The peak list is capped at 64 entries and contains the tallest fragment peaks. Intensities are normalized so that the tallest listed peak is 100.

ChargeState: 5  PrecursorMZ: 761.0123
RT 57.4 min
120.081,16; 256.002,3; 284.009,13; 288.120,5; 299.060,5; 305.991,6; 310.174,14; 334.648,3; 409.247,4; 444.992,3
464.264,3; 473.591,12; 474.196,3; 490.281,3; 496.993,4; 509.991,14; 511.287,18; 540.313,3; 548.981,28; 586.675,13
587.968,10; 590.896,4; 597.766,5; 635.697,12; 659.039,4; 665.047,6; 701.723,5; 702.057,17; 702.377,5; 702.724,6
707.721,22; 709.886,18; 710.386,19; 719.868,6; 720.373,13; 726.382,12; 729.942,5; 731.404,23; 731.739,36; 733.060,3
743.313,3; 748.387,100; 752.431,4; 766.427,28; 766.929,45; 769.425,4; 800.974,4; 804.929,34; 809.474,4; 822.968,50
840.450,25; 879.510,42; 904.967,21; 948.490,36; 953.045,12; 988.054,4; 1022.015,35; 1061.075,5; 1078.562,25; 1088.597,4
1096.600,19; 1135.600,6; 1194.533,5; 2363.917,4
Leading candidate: GRERRVFLFEQIIIFSEALGGGVRGGTQPGYVYK isolated at M+1
ID confidence: fairly high
Elemental formula: C174H271N49O47
Bond coverage: 13 of 33
Observed mass: 3800.025 Da (M+1 peak)
Order not fixed by the main ion series: G1-Q11, G21-Q28, P29-Y31, Y33-K34
Fragment assignments:
  748.387 y15^2+
  822.968 b13^2+
  766.929 b12^2+ isotope
  879.510 b14^2+
  948.490 y19^2+
  731.739 b18^3+ isotope
  1022.015 y20^2+
  804.929 y16^2+
  766.427 b12^2+
  548.981 b13^3+
  840.450 y17^2+
  1078.562 y21^2+
  731.404 b18^3+
  707.721 b17^3+
  904.967 y18^2+
  710.386 b11^2+ isotope
  1096.600 b18^2+
  709.886 b11^2+
  511.287 b12^3+
  120.081 immonium F
  310.174 y2
  720.373 y14^2+ isotope
  586.675 b14^3+
  726.382 y6
  473.591 b11^3+
  953.045 b15^2+
  635.697 b15^3+
  719.868 y14^2+
  288.120 int SEA
  1061.075 b17^2+
  409.247 y3
  988.054 b16-NH3^2+

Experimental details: Sample origin: Homo sapiens. The digest was prepared with trypsin. Precursor fragmentation: HCD.